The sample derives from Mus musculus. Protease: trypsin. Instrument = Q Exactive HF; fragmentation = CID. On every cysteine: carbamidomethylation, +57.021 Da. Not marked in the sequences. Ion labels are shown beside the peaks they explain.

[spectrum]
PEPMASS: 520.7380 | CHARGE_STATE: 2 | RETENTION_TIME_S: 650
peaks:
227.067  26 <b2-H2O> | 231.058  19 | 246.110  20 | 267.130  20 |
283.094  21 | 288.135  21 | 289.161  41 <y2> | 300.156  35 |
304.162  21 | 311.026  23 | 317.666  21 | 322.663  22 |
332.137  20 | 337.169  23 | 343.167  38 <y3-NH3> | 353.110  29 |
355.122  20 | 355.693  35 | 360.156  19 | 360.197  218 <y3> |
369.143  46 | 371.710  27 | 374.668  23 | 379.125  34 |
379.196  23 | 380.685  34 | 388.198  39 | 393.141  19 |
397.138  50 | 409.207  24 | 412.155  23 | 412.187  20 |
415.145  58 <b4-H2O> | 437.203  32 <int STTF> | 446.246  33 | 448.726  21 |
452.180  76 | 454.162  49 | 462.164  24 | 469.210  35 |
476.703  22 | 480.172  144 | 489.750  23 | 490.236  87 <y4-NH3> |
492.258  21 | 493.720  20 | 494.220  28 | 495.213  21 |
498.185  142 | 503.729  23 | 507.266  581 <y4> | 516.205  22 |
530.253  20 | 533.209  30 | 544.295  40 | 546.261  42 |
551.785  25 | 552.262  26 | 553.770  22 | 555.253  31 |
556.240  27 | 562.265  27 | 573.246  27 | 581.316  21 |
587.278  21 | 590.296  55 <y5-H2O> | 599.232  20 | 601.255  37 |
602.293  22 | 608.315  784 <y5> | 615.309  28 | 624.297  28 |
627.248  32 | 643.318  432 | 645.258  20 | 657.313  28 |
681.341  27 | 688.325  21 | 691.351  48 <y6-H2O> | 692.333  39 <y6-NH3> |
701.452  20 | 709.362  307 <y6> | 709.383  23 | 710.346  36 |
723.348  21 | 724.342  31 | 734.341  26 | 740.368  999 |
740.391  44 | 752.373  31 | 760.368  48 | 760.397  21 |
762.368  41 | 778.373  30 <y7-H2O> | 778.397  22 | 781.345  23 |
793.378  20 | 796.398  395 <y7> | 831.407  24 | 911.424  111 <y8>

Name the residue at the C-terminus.
Arginine [R].

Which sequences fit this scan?
EDSTTFANR
Chance of being right: 99%

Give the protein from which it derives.
LIM domain only 7 (Lmo7, A0AAQ4VMW3), residues 791 to 799.